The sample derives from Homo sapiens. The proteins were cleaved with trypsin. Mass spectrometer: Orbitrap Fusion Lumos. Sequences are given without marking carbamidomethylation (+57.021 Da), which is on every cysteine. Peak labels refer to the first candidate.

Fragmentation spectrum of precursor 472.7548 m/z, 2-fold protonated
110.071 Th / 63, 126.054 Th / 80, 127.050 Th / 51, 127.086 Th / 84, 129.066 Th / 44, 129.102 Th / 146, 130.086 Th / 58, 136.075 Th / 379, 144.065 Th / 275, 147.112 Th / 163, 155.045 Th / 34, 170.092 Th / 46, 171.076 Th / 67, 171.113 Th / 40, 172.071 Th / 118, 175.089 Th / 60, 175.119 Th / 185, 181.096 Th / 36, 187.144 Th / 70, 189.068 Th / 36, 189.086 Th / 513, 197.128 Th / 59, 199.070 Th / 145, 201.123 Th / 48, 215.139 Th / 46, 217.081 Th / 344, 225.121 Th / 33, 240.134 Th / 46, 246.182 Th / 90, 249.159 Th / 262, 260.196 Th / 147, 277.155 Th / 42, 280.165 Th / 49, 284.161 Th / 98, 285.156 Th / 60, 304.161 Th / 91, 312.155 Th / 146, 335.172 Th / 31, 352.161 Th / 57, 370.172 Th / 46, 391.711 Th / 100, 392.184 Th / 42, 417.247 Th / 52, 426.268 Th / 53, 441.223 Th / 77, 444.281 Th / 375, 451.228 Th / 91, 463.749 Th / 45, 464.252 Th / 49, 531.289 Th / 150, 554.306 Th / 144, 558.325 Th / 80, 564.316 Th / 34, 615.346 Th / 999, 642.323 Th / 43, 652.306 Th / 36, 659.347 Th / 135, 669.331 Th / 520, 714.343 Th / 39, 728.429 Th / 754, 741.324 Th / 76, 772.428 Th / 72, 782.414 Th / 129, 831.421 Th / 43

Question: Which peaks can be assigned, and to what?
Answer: 147.112 y1 +K, 246.182 y2 +V, 444.281 y4 +PT, 558.325 y5 +N, 615.346 y6 +G, 728.429 y7 +L, 217.081 b2 +DT, 129.102 y1-H2O, 130.086 y1-NH3, 426.268 y4-H2O, 199.070 b2-H2O, 312.155 b3-H2O, 189.086 a2, 463.749 p-H2O 2+, 171.113 LG internal, 172.071 GN internal, 187.144 TL-CO internal, 197.128 TL-H2O internal, 201.123 TV internal, 215.139 TL internal, 285.156 LGN internal, 370.172 GNPT internal, 464.252 p-H2O 2+ isotope

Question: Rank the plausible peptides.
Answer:
1) DTLGNPTVK (99%)

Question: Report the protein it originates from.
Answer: Retinal-specific phospholipid-transporting ATPase ABCA4 (ABCA4, P78363), residues 453 to 461.

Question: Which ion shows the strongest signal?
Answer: m/z 615.346 is y6: the last 6 residues (GNPTVK), charge 1+.